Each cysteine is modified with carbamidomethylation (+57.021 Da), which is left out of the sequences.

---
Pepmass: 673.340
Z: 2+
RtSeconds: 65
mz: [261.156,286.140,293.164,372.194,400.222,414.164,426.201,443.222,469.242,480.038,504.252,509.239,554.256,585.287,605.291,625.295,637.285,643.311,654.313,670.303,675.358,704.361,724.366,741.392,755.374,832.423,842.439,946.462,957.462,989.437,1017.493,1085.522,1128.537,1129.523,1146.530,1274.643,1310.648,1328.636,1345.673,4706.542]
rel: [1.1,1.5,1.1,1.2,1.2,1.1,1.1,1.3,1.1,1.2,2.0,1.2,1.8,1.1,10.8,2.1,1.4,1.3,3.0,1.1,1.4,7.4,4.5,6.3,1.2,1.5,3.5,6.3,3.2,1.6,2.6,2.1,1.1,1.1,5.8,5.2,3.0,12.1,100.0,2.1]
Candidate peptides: {"AKEANQVTDQNK": "very high"}
Modified residues: none | Bonds covered: 10 of 11 | Observed mass: 1344.665 Da
Assignments: [(1345.673, "precursor"), (605.291, "y5"), (704.361, "y6"), (946.462, "y8"), (741.392, "b7"), (1146.530, "y10"), (1274.643, "y11"), (724.366, "b7-17"), (842.439, "b8"), (957.462, "b9"), (1017.493, "y9"), (625.295, "b6-17"), (1085.522, "b10"), (832.423, "y7"), (400.222, "b4"), (372.194, "y3-17"), (1128.537, "y10-18"), (261.156, "y2"), (1129.523, "y10-17")]

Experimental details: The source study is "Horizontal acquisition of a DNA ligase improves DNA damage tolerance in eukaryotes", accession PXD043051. The sample material stems from Adineta vaga. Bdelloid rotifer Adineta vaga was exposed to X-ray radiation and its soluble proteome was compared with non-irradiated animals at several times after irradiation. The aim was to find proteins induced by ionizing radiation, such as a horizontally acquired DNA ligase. Sample details: material: whole animal soluble protein extract. Digestion protease: trypsin. Measured on timsTOF Pro.